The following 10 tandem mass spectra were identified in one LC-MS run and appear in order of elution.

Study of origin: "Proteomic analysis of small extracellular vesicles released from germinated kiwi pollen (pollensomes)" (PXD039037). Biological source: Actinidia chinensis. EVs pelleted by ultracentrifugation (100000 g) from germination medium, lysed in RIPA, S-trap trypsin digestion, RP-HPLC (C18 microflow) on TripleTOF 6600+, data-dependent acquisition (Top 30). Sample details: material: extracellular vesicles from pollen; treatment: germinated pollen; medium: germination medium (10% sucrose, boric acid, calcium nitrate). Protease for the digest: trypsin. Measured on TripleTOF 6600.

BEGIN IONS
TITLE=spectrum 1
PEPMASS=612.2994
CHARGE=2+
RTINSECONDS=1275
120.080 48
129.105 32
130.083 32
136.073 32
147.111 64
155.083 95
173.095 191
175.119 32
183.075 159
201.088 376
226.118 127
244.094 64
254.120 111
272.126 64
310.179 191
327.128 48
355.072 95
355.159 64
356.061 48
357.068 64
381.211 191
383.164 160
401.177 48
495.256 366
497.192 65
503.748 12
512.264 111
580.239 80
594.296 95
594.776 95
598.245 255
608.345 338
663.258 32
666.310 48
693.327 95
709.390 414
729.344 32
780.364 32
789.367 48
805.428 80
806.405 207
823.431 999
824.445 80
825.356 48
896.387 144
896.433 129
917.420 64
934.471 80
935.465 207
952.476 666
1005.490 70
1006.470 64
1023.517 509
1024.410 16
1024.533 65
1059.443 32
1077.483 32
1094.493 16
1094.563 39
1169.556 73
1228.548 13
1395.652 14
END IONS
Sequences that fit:
1) EAAENTLNAYK: 0.99
Marked peaks:
136.073	imm(Y)
147.111	y1+
173.095	a2+
183.075	b2-H2O+
201.088	b2+
244.094	int. EN
272.126	b3+
310.179	y2+
381.211	y3+
383.164	b4-H2O+
495.256	y4+
497.192	b5-H2O+
503.748	y9-NH3++
512.264	y9++
598.245	b6-H2O+
608.345	y5+
709.390	y6+
729.344	b7+
805.428	y7-H2O+
806.405	y7-NH3+
823.431	y7+
934.471	y8-H2O+
935.465	y8-NH3+
952.476	y8+
1005.490	y9-H2O+
1006.470	y9-NH3+
1023.517	y9+
1077.483	b10+
1094.563	y10+

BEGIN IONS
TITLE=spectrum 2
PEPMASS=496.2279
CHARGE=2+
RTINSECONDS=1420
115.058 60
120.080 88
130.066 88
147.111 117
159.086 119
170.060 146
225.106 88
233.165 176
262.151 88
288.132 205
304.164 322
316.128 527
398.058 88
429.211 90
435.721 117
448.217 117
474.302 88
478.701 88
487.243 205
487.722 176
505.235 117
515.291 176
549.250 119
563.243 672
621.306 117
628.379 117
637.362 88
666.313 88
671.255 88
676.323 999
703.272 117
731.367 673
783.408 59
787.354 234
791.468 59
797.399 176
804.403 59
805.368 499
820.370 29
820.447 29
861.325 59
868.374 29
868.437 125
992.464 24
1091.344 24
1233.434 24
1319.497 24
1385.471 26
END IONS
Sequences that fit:
1) WEISGDER: 0.98
Marked peaks:
288.132	a2+
304.164	y2+
316.128	b2+
429.211	b3+
487.722	precursor-NH3++
563.243	y5+
676.323	y6+
787.354	y7-H2O+
805.368	y7+

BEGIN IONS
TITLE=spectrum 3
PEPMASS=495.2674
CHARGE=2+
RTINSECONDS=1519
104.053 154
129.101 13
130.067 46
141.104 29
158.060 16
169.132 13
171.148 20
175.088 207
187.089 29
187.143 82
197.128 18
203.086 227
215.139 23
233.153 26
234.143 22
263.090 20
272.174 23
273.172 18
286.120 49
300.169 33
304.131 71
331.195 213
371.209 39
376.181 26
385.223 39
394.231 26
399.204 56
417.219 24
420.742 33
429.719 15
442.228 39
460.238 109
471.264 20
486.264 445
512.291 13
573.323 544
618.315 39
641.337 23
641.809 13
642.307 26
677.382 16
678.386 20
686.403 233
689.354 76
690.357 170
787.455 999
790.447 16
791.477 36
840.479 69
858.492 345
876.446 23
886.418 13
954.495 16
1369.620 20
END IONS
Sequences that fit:
1) MATILEPSK: 0.99
Marked peaks:
104.053	imm(M)
129.101	y1-H2O+
175.088	a2+
187.143	int. TI-CO
197.128	int. TI-H2O
203.086	b2+
215.139	int. TI
234.143	y2+
286.120	b3-H2O+
304.131	b3+
331.195	y3+
385.223	y7-H2O++
394.231	y7++
399.204	b4-H2O+
417.219	b4+
420.742	y8-H2O++
442.228	y4-H2O+
460.238	y4+
486.264	precursor-H2O++
512.291	b5-H2O+
573.323	y5+
641.337	b6-H2O+
686.403	y6+
787.455	y7+
840.479	y8-H2O+
858.492	y8+

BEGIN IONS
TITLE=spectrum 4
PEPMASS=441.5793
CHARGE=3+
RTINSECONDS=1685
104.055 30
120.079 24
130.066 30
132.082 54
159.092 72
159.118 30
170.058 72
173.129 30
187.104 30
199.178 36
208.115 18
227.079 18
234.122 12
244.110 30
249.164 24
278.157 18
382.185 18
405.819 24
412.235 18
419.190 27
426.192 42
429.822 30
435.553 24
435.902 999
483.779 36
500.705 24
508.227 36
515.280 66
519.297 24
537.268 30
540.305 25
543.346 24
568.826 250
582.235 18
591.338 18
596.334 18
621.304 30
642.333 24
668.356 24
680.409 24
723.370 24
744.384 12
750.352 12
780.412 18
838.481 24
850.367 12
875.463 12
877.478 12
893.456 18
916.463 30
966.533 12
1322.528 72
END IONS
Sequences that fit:
1) WGIQSAHSVLPK: 0.99
Marked peaks:
159.092	imm(W)
244.110	b2+
382.185	b7-NH3++
435.902	precursor-NH3+++
483.779	y9++
540.305	y10++
543.346	y5+
568.826	y11++
680.409	y6+
838.481	y8+
966.533	y9+

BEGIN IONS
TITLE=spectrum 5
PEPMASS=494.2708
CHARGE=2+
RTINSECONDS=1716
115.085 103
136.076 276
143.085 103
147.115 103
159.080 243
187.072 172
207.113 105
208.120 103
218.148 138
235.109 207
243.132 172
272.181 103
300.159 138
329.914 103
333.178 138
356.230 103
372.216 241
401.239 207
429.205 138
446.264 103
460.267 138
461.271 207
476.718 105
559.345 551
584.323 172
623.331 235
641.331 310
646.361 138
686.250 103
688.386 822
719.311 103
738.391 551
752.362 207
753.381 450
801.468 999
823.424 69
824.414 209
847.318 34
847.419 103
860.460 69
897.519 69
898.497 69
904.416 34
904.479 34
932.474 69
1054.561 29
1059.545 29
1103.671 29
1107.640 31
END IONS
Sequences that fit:
1) GELELIDAK: 0.99
Marked peaks:
147.115	y1+
187.072	b2+
218.148	y2+
300.159	b3+
333.178	y3+
401.239	y7++
429.205	b4+
446.264	y4+
559.345	y5+
688.386	y6+
801.468	y7+
823.424	b8-H2O+

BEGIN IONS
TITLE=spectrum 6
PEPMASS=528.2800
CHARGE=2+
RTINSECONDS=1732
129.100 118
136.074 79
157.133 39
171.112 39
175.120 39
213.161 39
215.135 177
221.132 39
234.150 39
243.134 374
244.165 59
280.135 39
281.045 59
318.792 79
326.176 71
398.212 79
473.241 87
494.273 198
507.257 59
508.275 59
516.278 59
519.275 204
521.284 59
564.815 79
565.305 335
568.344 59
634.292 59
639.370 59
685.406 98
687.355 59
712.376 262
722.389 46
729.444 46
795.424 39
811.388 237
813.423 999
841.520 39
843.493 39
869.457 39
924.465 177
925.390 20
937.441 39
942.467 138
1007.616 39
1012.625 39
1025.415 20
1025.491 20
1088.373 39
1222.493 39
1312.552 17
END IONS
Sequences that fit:
1) LETFAGVYR: 0.99
Marked peaks:
136.074	imm(Y)
175.120	y1+
215.135	a2+
243.134	b2+
326.176	b3-H2O+
398.212	y7-H2O++
473.241	b4-H2O+
494.273	y4+
519.275	precursor-H2O++
565.305	y5+
712.376	y6+
795.424	y7-H2O+
813.423	y7+
924.465	y8-H2O+
942.467	y8+

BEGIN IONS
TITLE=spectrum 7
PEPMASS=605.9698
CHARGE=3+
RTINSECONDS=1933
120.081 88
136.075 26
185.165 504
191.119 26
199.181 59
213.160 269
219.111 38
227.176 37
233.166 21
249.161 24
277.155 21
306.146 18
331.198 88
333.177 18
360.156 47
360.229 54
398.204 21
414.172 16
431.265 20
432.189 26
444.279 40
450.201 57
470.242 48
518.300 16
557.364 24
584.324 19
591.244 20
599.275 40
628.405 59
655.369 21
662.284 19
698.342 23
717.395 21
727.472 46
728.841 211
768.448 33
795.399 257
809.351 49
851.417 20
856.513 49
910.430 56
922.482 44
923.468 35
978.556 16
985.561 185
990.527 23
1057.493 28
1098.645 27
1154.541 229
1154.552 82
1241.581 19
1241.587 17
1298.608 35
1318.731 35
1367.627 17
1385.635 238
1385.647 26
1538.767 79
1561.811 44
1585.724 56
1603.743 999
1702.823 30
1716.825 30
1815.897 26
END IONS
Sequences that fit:
1) VIFASGSPFDPVEHEGK: 0.99
Marked peaks:
120.081	imm(F)
185.165	a2+
191.119	int. FA-CO
213.160	b2+
219.111	int. FA
306.146	int. FAS
333.177	y3+
360.156	int. PFD
360.229	b3+
398.204	y7++
431.265	b4+
470.242	y4+
518.300	b5+
599.275	y5+
698.342	y6+
728.841	y14++
795.399	y7+
910.430	y8+
1057.493	y9+
1154.552	y10+
1241.581	y11+
1298.608	y12+
1367.627	y13-H2O+
1385.635	y13+
1585.724	y15-H2O+
1603.743	y15+
1716.825	y16+
1815.897	precursor+

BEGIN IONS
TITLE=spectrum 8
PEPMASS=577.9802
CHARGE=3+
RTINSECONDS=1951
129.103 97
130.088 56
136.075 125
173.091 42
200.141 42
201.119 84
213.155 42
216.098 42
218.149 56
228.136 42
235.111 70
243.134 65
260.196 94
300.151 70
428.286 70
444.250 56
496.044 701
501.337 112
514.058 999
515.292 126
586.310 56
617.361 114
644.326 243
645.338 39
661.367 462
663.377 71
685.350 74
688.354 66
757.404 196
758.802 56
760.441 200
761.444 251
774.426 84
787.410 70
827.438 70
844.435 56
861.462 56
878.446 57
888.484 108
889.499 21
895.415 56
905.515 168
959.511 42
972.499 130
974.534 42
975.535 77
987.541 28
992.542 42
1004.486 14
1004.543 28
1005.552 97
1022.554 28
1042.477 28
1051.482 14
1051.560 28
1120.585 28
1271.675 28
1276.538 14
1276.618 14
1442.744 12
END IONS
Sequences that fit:
1) SKVEAELSQVC[Carbamidomethyl]AGILK: 0.99
Marked peaks:
129.103	y1-H2O+
130.088	y1-NH3+
260.196	y2+
444.250	b4+
501.337	y5+
515.292	b5+
644.326	b6+
661.367	y6+
757.404	b7+
760.441	y7+
844.435	b8+
888.484	y8+
972.499	b9+
975.535	y9+
1271.675	y12-NH3+

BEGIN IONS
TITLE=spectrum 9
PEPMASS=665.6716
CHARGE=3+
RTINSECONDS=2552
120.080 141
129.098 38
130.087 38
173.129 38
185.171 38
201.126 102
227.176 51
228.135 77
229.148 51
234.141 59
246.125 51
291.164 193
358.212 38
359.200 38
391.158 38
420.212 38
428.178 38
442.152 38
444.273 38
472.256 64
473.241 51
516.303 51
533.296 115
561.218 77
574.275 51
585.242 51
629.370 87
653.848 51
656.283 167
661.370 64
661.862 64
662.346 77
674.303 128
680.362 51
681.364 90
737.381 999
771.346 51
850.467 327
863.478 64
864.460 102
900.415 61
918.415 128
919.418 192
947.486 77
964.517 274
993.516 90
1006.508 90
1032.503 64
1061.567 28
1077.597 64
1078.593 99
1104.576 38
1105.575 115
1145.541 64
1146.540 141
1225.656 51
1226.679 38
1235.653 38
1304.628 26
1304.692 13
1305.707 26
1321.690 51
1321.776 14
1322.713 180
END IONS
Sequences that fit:
1) LSDADATPFLNLGFIEGSK: 0.99
Marked peaks:
120.080	imm(F)
130.087	y1-NH3+
173.129	a2+
201.126	b2+
228.135	int. LN
234.141	y2+
291.164	y3+
358.212	int. PFL
420.212	y4+
472.256	int. PFLN
533.296	y5+
656.283	b7-H2O+
661.370	y12++
662.346	y6-H2O+
674.303	b7+
680.362	y6+
737.381	y7+
771.346	b8+
850.467	y8+
900.415	b9-H2O+
918.415	b9+
947.486	y9-NH3+
964.517	y9+
1077.597	y10+
1145.541	b11+
1304.692	y12-NH3+
1321.690	y12+

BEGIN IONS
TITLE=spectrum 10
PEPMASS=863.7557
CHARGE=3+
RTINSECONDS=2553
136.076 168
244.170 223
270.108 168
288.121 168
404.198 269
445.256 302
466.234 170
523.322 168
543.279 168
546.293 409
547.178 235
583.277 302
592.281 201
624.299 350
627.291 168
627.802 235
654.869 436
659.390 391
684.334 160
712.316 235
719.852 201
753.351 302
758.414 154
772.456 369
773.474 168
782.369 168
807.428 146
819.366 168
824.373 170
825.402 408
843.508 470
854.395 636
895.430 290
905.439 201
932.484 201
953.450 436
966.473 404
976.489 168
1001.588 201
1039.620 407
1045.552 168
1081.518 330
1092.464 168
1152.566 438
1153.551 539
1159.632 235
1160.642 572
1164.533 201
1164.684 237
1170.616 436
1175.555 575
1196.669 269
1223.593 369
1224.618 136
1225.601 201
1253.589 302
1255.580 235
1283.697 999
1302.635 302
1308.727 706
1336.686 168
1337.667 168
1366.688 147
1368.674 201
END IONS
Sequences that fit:
1) VHDDMLLAASEALAAQVTEENYAK: 0.90
Marked peaks:
136.076	imm(Y)
270.108	int. ASE-H2O
288.121	int. ASE
624.299	y5+
627.291	b12++
753.351	y6+
854.395	y7+
895.430	b8+
953.450	y8+
966.473	b9+
1081.518	y9+
1152.566	y10+
1164.533	b11-H2O+
1223.593	y11+
1253.589	b12+
1336.686	y12+
1366.688	b13+
Apparently also in the isolation window: SLYLNTELHVIPGDPVALITAQAR (3+), giving y4+ 445.256, y6+ 659.390, y8+ 843.508, b10+ 1170.616, b11+ 1283.697, y13+ 1308.727